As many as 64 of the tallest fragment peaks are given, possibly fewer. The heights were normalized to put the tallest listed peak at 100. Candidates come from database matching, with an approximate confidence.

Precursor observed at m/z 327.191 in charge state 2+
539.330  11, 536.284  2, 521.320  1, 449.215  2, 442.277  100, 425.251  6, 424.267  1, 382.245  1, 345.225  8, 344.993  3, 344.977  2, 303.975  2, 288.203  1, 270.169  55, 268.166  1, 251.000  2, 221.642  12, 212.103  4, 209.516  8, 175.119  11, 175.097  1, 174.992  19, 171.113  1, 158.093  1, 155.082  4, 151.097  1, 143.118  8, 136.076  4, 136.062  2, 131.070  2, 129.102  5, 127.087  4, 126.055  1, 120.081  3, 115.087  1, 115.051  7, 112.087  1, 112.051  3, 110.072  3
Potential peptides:
1. GGPPGLR (strong)
Elemental formula: C28H48N10O8; Calculated mass: 652.3657 Da; Share of listed intensity explained: 77%; Bond coverage: 5 of 6; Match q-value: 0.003; Source protein: Immunoglobulin superfamily member 8 (Igsf8, Q8R366); Location: 466-472; Precursor neutral mass: 652.367 Da; Residues the ladder does not order: none
Identified fragments:
442.277,y4
270.169,y5++
221.642,y4++
539.330,y5
175.119,y1
143.118,int. GL-CO
345.225,y3
115.051,b2
425.251,y4-NH3
127.087,int. GP-CO
155.082,int. GP
212.103,b3
171.113,int. GL
158.093,y1-NH3
424.267,y4-H2O
268.166,int. PGL
112.087,immonium R-NH3
288.203,y2

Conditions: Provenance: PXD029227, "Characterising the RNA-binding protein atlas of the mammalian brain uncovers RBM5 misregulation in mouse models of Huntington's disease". Sample origin: Mus musculus. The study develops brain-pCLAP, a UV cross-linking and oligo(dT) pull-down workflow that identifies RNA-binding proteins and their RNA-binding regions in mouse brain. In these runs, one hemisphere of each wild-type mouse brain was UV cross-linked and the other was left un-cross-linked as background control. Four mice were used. Recorded for this sample: material: brain hemisphere dissociated cells; genotype: wild type (R6/2 littermate); treatment: UV cross-linked (254 nm); extract: oligo(dT) pull-down of RNA-bound peptides; method: Q Exactive HF, C18 nanoLC, DDA. Proteolysis: trypsin. For these spectra the fragmentation method was HCD.